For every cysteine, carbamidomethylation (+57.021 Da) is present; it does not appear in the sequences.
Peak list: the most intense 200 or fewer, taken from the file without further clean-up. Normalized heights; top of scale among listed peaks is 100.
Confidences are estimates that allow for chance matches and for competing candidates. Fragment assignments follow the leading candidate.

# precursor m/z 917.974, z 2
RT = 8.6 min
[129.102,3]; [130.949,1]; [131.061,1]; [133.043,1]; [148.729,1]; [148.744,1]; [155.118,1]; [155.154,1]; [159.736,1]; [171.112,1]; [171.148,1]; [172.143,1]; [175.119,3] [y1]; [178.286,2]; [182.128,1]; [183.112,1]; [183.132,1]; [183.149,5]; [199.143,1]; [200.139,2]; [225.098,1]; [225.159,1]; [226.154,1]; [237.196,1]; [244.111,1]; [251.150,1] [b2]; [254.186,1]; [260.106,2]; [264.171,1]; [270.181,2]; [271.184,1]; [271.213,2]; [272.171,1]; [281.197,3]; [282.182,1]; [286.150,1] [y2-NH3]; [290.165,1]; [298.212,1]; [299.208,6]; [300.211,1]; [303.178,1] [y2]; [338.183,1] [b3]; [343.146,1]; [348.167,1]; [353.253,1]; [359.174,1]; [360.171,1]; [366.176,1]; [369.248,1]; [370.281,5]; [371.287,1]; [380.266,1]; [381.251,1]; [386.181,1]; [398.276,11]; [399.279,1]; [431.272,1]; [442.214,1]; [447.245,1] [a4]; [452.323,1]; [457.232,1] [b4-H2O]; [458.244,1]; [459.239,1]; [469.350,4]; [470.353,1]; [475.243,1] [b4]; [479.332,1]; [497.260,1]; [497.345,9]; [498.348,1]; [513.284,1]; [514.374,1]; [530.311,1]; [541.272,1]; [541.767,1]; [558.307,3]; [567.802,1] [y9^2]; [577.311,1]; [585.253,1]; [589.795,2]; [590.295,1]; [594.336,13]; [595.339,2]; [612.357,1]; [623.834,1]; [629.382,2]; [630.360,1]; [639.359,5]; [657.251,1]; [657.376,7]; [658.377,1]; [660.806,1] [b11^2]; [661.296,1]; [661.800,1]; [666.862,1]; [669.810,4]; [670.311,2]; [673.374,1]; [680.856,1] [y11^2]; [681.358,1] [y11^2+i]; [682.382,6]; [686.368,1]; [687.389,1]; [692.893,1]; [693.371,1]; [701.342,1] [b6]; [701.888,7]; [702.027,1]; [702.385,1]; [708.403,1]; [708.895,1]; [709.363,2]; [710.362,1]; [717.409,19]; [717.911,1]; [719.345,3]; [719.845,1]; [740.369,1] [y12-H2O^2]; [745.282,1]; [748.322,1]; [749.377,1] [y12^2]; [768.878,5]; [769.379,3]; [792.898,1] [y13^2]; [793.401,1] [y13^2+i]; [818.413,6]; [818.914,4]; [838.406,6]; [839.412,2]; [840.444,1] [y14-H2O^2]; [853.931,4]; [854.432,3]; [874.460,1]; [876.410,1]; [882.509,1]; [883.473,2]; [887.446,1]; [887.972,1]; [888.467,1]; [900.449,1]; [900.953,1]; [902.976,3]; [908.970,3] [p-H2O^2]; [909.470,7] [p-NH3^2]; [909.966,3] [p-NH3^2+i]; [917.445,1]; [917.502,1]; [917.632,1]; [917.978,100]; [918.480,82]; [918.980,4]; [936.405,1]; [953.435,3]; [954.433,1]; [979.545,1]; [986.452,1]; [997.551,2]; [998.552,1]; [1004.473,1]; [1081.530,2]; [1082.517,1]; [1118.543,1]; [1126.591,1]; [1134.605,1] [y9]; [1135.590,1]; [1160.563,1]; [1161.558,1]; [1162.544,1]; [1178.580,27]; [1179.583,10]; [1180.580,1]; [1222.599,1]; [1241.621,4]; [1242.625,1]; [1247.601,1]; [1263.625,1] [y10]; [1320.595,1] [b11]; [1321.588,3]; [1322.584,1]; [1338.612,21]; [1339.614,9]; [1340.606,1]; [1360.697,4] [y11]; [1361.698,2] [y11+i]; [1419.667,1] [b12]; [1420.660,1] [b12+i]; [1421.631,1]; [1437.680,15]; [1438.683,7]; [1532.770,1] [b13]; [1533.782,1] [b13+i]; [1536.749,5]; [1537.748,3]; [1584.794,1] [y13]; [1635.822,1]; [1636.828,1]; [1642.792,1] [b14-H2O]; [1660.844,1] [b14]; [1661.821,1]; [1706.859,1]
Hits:
* HLSHPEPEQQHVIQR [probable, 90%]
Share of listed intensity explained: 7%
Bond coverage: 9 of 14
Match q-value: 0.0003
Protein match: Apoptotic chromatin condensation inducer in the nucleus (Acin1, Q9JIX8)
Position in protein: 708-722
Organism: Mus musculus
Measured neutral mass: 1833.933 Da

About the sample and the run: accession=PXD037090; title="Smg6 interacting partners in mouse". The analysed material came from Mus musculus. Recorded for this sample: material: chromatoid body from testis; genotype: Smg6 germ-cell conditional knockout (Ngn3-Cre); extract: DDX4 immunoprecipitation (chromatoid body isolation). The protease here was trypsin. Acquisition: HCD on LTQ Orbitrap Elite.